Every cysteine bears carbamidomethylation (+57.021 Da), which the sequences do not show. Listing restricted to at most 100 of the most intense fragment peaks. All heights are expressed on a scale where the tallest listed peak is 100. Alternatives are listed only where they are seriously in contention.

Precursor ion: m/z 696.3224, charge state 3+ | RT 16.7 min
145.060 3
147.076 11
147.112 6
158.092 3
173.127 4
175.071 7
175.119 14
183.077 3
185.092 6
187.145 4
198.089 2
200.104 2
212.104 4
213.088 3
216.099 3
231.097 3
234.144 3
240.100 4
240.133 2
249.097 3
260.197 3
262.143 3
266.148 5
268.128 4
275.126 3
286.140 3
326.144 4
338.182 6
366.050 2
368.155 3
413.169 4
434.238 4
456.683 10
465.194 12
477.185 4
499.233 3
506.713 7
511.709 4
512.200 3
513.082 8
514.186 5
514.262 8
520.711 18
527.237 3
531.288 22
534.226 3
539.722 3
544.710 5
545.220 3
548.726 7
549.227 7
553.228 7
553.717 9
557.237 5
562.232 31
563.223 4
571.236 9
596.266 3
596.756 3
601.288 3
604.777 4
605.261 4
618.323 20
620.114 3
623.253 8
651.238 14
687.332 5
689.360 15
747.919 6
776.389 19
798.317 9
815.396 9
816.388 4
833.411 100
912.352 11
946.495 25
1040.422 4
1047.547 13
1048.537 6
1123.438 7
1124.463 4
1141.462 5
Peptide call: SSSDHHFNQTIGSASPSTAR, almost certain, 99%
PTMs: none
Error: -0.5 ppm
Matched intensity: 71%
Bonds covered: 14 of 19
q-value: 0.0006
Organism: Homo sapiens
Residues whose order the peaks leave open: S3-H5, S17-A19
Peak assignments:
175.12 → y1
434.24 → y4
531.29 → y5
266.15 → y5^2
618.32 → y6
689.36 → y7
776.39 → y8
833.41 → y9
946.50 → y10
1047.55 → y11
175.07 → b2
514.19 → b5
651.24 → b6
798.32 → b7
912.35 → b8
456.68 → b8^2
1040.42 → b9
520.71 → b9^2
1141.46 → b10
571.24 → b10^2
158.09 → y1-NH3
514.26 → y5-NH3
601.29 → y6-NH3
815.40 → y9-H2O
816.39 → y9-NH3
511.71 → b9-H2O^2
512.20 → b9-NH3^2
1123.44 → b10-H2O
562.23 → b10-H2O^2
147.08 → a2
623.25 → a6
145.06 → GS internal
185.09 → SP internal
198.09 → GSA-H2O internal
216.10 → GSA internal
268.13 → PST-H2O internal
275.13 → HH internal
286.14 → PST internal
477.19 → SDHH internal
527.24 → HFNQ internal

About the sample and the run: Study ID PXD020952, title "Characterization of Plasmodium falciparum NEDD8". organism=Plasmodium falciparum D10. The sample: strain: D10; material: asexual erythrocytic stage parasites (saponin-isolated); genotype: expressing HA-tagged PfNEDD8; treatment: anti-HA immunoprecipitation; medium: RPMI1640-albumax in human erythrocytes; time: asynchronous culture; extract: anti-HA immunoprecipitate, in-gel trypsin digest. The digestion used trypsin. Data were collected with HCD fragmentation on Q Exactive HF.